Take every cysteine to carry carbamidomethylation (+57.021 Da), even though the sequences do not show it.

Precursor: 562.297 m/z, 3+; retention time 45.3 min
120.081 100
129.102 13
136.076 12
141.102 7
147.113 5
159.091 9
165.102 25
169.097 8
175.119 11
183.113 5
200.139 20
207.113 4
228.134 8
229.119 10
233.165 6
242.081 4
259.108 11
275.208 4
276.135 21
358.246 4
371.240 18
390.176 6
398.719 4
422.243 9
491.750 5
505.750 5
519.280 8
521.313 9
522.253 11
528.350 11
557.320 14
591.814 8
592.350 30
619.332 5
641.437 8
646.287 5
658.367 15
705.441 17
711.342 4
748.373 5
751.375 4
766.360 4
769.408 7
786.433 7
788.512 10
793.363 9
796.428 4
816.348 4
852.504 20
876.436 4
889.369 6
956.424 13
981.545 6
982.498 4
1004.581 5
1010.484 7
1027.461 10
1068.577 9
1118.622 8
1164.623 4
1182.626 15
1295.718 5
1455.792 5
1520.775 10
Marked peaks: {"120.081": "F immonium", "592.350": "y5", "276.135": "b2", "200.139": "internal NI-CO", "852.504": "y7", "705.441": "y6", "1182.626": "y10", "129.102": "y1-H2O", "259.108": "b2-NH3", "528.350": "y5-CH4SO", "1520.775": "b13-H2O", "422.243": "y3", "1068.577": "y9", "521.313": "y4", "1118.622": "y10-CH4SO", "228.134": "internal NI", "591.814": "y10(2+)", "641.437": "y6-CH4SO", "769.408": "y13(2+)", "981.545": "y8", "390.176": "b3", "1004.581": "y9-CH4SO", "147.113": "y1", "1295.718": "y11", "816.348": "b7-NH3", "275.208": "y2", "1164.623": "y10-H2O", "358.246": "y3-CH4SO"}
Best hit: FQNINSEFLAVM(+15.99)KK, confident, 99%
Elemental formula: C76H121N19O22S; Theoretical neutral mass: 1683.8654 Da; Bonds covered: 13 of 13; From protein: Dynein heavy chain, cytoplasmic (SMACR_00761, A0A8S9A2I0); Protein positions: 1612-1625; Neutral mass: 1683.869 Da; Stretches of unproven order: none
Likely interfering peptide: KTEYPM(+15.99)MQTWPVR (3+, m/z 561.61): y1 175.119, y3 371.240, b4 522.253, y4 557.320, y5 658.367

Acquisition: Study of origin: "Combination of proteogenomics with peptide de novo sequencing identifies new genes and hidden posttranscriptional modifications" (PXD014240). The sample derives from Sordaria macrospora. Proteolysis: trypsin.